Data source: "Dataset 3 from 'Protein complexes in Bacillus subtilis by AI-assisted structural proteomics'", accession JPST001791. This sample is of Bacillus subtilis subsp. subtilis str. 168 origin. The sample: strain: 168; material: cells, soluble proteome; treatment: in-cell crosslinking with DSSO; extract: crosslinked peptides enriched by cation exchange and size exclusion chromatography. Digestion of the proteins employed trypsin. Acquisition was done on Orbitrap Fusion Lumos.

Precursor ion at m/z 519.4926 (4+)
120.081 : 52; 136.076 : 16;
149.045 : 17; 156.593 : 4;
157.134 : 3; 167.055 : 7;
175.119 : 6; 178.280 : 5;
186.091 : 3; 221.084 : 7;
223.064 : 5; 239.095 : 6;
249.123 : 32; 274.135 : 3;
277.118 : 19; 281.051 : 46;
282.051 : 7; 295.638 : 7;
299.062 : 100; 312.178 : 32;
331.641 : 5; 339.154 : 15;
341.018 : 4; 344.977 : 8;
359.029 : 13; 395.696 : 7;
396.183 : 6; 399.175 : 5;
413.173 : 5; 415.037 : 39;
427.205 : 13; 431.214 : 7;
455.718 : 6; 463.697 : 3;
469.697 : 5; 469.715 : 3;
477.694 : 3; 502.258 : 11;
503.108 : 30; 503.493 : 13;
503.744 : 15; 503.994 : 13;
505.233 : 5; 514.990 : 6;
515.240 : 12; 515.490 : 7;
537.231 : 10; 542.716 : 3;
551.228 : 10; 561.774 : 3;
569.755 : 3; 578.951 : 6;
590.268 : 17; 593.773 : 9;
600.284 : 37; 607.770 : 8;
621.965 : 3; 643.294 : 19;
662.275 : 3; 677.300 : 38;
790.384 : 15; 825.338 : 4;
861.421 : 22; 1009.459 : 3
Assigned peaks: 120.081 Imm-F | 136.076 Imm-Y | 156.593 y2 2+ | 175.119 y1 | 249.123 a2 | 274.135 b4 2+ | 277.118 b2 | 295.638 y4 2+ | 312.178 y2 | 339.154 y5 2+ | 395.696 y6 2+ | 396.183 b6 2+ | 427.205 y3 | 431.214 y7 2+ | 469.697 b7 2+ | 503.493 parent-CH4SO 4+ | 503.744 parent-CH4SO 4+ M+1 | 503.994 parent-CH4SO 4+ M+2 | 514.990 parent-H2O 4+ | 515.240 parent-NH3 4+ | 515.490 parent-NH3 4+ M+1 | 542.716 b8-NH3 2+ | 551.228 b8 2+ | 590.268 y4 | 600.284 y14 3+ | 607.770 b9 2+ | 643.294 b10 2+ | 677.300 y5 | 790.384 y6 | 861.421 y7
Sequences that fit:
- FENRPM[Oxidation]M[Oxidation]YIALSYDHR (0.99)
Chemical formula: C91H135N25O27S2 | Monoisotopic mass: 2073.9401 Da | Share of listed intensity explained: 54% | Observed mass: 2073.941 Da